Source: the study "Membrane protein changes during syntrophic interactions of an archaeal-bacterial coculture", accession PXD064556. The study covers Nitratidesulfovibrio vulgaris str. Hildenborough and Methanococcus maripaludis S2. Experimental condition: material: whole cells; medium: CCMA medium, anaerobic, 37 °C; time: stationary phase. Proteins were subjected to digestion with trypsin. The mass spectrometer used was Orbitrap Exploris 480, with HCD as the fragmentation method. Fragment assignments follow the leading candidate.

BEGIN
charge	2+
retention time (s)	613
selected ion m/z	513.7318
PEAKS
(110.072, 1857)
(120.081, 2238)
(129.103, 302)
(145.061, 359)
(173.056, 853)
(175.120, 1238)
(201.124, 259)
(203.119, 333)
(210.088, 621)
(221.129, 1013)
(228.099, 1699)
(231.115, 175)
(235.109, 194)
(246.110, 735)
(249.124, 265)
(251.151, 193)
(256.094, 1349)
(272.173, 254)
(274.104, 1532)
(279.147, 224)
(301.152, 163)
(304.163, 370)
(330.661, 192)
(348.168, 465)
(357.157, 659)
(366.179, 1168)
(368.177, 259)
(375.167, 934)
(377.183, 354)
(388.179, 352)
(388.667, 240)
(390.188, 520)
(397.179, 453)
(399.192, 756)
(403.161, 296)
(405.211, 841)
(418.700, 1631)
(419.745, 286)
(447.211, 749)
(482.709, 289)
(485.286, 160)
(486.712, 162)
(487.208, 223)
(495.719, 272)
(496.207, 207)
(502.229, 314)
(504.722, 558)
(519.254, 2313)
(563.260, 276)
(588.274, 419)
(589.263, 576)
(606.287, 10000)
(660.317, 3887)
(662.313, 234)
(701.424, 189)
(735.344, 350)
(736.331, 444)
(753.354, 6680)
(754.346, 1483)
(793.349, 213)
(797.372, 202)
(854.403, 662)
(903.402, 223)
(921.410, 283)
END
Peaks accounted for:
| m/z | ion |
|---|---|
| 175.120 | y(1) +R |
| 304.163 | y(2) +E |
| 405.211 | y(3) +T |
| 519.254 | y(4) +N |
| 606.287 | y(5) +S |
| 753.354 | y(6) +F |
| 377.183 | y(6)++ |
| 854.403 | y(7) +T |
| 173.056 | b(2) +DG |
| 274.104 | b(3) +T |
| 502.229 | y(4)-NH3 |
| 588.274 | y(5)-H2O |
| 589.263 | y(5)-NH3 |
| 735.344 | y(6)-H2O |
| 736.331 | y(6)-NH3 |
| 368.177 | y(6)-H2O++ |
| 418.700 | y(7)-H2O++ |
| 447.211 | y(8)-H2O++ |
| 256.094 | b(3)-H2O |
| 403.161 | b(4)-H2O |
| 145.061 | a(2) |
| 246.110 | a(3) |
| 504.722 | prec-H2O++ |
| 221.129 | TF-CO internal |
| 231.115 | TF-H2O internal |
| 235.109 | FS internal |
| 249.124 | TF internal |
| 120.081 | immonium F |
Proposed sequence: DGTFSNTER
Match confidence: 99%
Mods: none; Molecular formula: C41H63N13O18; Backbone bonds with an ion: 7 of 8; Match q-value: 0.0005; Protein match: F420-dependent formate dehydrogenase 1 subunit alpha (fdhA1, Q6LXQ1); Protein positions: 440-448; Organism: Methanococcus maripaludis; Observed mass: 1025.449 Da; Residues whose order the peaks leave open: D1-G2